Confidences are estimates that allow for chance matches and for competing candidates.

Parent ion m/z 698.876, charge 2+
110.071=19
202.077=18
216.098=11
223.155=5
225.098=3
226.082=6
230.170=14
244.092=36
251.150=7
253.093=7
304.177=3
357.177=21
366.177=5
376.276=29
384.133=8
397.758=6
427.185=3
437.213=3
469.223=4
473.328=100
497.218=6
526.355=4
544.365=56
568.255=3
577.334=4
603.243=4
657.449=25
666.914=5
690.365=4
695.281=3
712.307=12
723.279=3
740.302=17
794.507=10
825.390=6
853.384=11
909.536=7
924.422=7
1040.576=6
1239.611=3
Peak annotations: y1 +K(tmt) at 376.28 | y2 +P at 473.33 | y3 +A at 544.37 | y4 +L at 657.45 | y5 +H at 794.51 | y5++ at 397.76 | y6 +D at 909.54 | y7 +M at 1040.58 | y8++ +I at 577.33 | b2 +NE at 244.09 | b3 +I at 357.18 | b5 +MD at 603.24 | b6 +H at 740.30 | b7 +L at 853.38 | b8 +A at 924.42 | y3-H2O at 526.36 | b2-H2O at 226.08 | b6-NH3 at 723.28 | a2 at 216.10 | a6 at 712.31 | a7 at 825.39 | precursor-NH3++ at 690.37 | internal-HL-CO at 223.16 | internal-DH-CO at 225.10 | internal-HL at 251.15 | internal-DH at 253.09 | internal-DHL at 366.18 | internal-MDH at 384.13 | internal-DHLA at 437.21 | internal-IMDH at 497.22 | imm(H) at 110.07 | cleaved tag at 230.17
Best match: NEIMDHLAPK(tmt)
Confidence: 99%
Mods: a TMT 6/10/11-plex tag on K10 | Share of listed intensity explained: 92% | Backbone bonds with an ion: 8 of 9 | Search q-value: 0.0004

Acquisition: The sample was prepared from Chryseobacterium sp. P567. Experimental condition: strain: WX1; material: cells; time: 24 h; medium: doxycycline degradation medium. The digesting enzyme was trypsin. Recorded with HCD fragmentation (instrument: Orbitrap Exploris 480).